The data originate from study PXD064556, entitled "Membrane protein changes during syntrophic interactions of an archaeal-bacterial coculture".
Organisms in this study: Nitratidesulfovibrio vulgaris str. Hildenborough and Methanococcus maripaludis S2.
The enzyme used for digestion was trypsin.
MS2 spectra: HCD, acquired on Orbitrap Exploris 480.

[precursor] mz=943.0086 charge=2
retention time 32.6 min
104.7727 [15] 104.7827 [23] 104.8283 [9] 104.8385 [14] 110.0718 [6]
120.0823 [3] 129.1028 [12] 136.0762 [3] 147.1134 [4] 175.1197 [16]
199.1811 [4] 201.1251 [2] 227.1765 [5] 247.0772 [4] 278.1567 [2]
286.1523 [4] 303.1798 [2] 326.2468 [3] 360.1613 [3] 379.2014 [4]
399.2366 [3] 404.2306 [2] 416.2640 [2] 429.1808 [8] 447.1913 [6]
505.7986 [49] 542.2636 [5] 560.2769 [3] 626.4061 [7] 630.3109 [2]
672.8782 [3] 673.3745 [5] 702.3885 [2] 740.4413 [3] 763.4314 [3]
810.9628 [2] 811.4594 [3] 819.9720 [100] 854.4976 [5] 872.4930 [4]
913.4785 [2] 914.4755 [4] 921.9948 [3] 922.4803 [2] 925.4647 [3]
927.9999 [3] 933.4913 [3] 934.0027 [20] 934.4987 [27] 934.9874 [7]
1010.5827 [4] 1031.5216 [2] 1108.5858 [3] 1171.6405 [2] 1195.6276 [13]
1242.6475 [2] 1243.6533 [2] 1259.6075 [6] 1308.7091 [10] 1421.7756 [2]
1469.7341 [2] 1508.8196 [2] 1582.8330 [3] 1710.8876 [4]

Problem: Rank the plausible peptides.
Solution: MDISIISDRNNPLLQR
Confidence: 99%
Close rivals: none in contention

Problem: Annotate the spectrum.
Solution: 175.1197 -> y1+; 303.1798 -> y2+; 416.2640 -> y3+; 626.4061 -> y5+; 740.4413 -> y6+; 854.4976 -> y7+; 1010.5827 -> y8+; 505.7986 -> y8++; 763.4314 -> y13++; 819.9720 -> y14++; 247.0772 -> b2+; 360.1613 -> b3+; 447.1913 -> b4+; 560.2769 -> b5+; 1031.5216 -> b9+; 1259.6075 -> b11+; 630.3109 -> b11++; 1469.7341 -> b13+; 1582.8330 -> b14+; 1710.8876 -> b15+; 286.1523 -> y2-NH3+; 399.2366 -> y3-NH3+; 1108.5858 -> y9-NH3+; 1195.6276 -> y10-NH3+; 1308.7091 -> y11-NH3+; 1421.7756 -> y12-NH3+; 1508.8196 -> y13-NH3+; 810.9628 -> y14-H2O++; 811.4594 -> y14-NH3++; 429.1808 -> b4-H2O+; 542.2636 -> b5-H2O+; 934.0027 -> precursor-H2O++; 934.4987 -> precursor-NH3++; 199.1811 -> int(II-CO); 201.1251 -> int(IS); 227.1765 -> int(II)

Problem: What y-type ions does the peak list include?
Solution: y1, y2, y3, y5, y6, y7, y8, y13 and y14.

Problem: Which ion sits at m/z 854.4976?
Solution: The ion y7+ accounts for m/z 854.4976: the last 7 residues (NNPLLQR), charge 1+.

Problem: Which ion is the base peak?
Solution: m/z 819.9720 = y14++; the last 14 residues (ISIISDRNNPLLQR), charge 2+.